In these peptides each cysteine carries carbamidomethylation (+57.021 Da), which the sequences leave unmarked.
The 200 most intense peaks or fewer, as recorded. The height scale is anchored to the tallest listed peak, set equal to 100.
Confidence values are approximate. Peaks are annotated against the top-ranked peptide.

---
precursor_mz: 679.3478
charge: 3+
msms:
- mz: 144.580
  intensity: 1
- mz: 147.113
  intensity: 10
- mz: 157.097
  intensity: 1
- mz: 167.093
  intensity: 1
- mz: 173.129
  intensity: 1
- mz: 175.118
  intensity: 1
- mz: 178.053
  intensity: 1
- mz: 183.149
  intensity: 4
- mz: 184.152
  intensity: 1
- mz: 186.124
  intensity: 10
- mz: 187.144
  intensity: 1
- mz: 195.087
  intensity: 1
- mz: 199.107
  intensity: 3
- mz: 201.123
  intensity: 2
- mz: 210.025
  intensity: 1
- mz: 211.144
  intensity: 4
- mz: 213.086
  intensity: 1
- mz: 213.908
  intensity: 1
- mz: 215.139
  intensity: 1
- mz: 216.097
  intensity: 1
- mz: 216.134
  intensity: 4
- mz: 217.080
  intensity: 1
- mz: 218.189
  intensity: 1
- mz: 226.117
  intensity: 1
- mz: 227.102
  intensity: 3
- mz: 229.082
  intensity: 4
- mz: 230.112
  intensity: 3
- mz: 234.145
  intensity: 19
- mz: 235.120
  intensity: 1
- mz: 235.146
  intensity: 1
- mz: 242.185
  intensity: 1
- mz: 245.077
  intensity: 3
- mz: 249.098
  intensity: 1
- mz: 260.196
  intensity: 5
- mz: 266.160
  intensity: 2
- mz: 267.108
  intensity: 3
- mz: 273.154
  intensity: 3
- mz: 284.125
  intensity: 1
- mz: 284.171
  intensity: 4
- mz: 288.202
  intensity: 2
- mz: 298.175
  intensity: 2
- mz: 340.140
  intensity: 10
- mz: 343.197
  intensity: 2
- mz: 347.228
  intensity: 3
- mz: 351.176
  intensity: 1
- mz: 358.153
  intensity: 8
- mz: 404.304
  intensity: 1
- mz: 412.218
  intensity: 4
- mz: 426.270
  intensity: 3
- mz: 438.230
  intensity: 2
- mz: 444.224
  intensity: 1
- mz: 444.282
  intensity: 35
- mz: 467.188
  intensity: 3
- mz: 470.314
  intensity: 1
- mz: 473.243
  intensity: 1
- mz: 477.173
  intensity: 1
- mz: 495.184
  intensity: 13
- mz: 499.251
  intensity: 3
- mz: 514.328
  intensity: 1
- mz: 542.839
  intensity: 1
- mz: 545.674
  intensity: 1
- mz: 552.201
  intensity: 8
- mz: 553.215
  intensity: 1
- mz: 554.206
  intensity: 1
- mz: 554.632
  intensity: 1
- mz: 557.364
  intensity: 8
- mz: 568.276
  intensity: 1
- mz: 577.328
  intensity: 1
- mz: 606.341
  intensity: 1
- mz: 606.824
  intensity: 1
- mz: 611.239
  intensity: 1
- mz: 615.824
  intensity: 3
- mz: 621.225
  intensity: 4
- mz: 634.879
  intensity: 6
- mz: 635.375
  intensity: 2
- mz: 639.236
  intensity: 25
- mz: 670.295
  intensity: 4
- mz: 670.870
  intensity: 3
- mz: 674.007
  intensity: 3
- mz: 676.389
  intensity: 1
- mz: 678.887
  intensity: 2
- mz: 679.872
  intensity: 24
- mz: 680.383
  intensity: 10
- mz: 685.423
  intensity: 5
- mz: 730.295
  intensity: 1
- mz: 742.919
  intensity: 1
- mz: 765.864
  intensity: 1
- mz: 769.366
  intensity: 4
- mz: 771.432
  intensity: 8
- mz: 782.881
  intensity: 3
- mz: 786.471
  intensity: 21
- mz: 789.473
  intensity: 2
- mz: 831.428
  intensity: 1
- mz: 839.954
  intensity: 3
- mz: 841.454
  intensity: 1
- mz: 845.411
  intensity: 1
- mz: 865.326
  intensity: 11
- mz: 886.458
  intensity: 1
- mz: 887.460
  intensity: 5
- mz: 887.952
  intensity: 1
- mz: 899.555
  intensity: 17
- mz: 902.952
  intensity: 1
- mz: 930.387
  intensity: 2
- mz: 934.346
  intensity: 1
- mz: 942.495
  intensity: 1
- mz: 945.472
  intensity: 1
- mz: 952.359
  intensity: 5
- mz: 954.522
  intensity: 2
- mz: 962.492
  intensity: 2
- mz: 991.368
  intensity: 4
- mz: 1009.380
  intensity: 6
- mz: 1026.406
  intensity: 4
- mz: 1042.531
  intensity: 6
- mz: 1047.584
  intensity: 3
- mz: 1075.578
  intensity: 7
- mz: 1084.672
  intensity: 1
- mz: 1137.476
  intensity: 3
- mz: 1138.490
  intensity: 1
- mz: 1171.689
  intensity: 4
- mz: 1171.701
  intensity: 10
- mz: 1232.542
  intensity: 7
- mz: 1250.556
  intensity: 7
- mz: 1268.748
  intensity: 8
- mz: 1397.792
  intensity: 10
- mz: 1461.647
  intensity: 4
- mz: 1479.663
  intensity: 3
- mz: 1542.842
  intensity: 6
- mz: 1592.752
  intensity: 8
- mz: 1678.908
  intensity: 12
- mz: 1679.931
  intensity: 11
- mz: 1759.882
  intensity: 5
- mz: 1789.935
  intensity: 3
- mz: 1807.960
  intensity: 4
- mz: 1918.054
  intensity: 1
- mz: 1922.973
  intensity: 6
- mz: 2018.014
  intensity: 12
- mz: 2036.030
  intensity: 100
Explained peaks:
y1: 147.113
internal HG-CO: 167.093
internal LS-CO: 173.129
internal LP-CO: 183.149
internal LP-CO iso1: 184.152
internal GK: 186.124
internal LT-CO: 187.144
internal HG: 195.087
internal PE-CO: 199.107
internal LS: 201.123
internal LP: 211.144
internal LT: 215.139
y2-H2O: 216.134
internal ES: 217.080
internal PE: 227.102
b2: 229.082
internal TQ: 230.112
y2: 234.145
y2 iso1: 235.146
internal KL: 242.185
internal DE: 245.077
internal EH-H2O: 249.098
internal EH: 267.108
internal SGK: 273.154
internal PLS: 298.175
internal LTQ: 343.197
y3: 347.228
y4-H2O: 426.270
y4: 444.282
a4: 467.188
b4-H2O: 477.173
b4: 495.184
internal PESGK: 499.251
y9^2+: 514.328
y10^2+: 542.839
b5: 552.201
y5: 557.364
a6: 611.239
b6-H2O: 621.225
b6: 639.236
y6: 685.423
y14^2+: 742.919
y15^2+: 771.432
y7: 786.471
y16^2+: 839.954
b16^2+: 845.411
b8: 865.326
y8: 899.555
b9-H2O: 934.346
b18^2+: 945.472
b9: 952.359
b10-H2O: 991.368
b10: 1009.380
y10: 1084.672
b11: 1137.476
y11: 1171.701
b12-H2O: 1232.542
b12: 1250.556
y13: 1397.792
b14-H2O: 1461.647
b14: 1479.663
b15: 1592.752
y16: 1678.908
y17-H2O: 1789.935
y17: 1807.960
y18: 1922.973
prec: 2036.030
Proposed sequence: [Acetyl]-ADEHGSPESGKLTQLPLSK
Estimated confidence: 0.99
Modifications: acetylation on the N-terminus; Theoretical neutral mass: 2035.0222 Da; Bonds covered: 17 of 18; Organism: Nematostella vectensis; Neutral mass: 2035.022 Da

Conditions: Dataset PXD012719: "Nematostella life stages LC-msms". Sample source (organism): Nematostella vectensis. Digest: trypsin. Acquisition was done on Q Exactive. The software merged each recognised isotope cluster into one peak at charge 1.